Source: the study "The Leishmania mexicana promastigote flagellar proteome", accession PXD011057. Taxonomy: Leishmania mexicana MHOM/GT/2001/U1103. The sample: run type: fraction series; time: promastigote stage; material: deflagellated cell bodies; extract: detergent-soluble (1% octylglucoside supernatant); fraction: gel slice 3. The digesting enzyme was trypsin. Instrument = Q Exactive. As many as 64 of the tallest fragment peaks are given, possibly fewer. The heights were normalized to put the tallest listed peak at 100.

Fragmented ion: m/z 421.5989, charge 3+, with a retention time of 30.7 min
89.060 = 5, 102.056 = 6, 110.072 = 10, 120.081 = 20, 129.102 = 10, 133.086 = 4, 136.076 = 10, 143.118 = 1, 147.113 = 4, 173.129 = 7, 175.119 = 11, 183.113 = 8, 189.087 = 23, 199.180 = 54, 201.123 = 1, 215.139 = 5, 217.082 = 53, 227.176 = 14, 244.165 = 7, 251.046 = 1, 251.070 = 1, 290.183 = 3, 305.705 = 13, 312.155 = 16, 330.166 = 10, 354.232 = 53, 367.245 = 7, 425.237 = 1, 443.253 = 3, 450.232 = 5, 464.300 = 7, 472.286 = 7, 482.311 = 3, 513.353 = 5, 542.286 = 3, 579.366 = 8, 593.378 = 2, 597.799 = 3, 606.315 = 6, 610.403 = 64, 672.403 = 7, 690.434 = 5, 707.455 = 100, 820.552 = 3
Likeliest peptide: LLSEIPPLRPK
Confidence: almost certain
Other possibilities: none in contention
PTMs: none; Chemical formula: C59H103N15O15; Explained intensity: 80%; Cleavages seen: 7 of 10; Protein match: U-box domain protein (LMXM_08_29_0780, E9AM00); Protein positions: 476-486; Protein's organism: Leishmania mexicana; Order taken from the database: S3-E4, L8-R9
Fragment annotation: 147.113 y1; 244.165 y2; 513.353 y4; 610.403 y5; 305.705 y5^2; 707.455 y6; 354.232 y6^2; 227.176 b2; 443.253 b4; 129.102 y1-H2O; 593.378 y5-NH3; 690.434 y6-NH3; 425.237 b4-H2O; 199.180 a2; 173.129 internal LS-CO; 183.113 internal LS-H2O; 189.087 internal SE-CO; 201.123 internal LS; 217.082 internal SE; 312.155 internal LSE-H2O; 330.166 internal LSE; 367.245 internal PLR; 464.300 internal PPLR; 102.056 imm(E)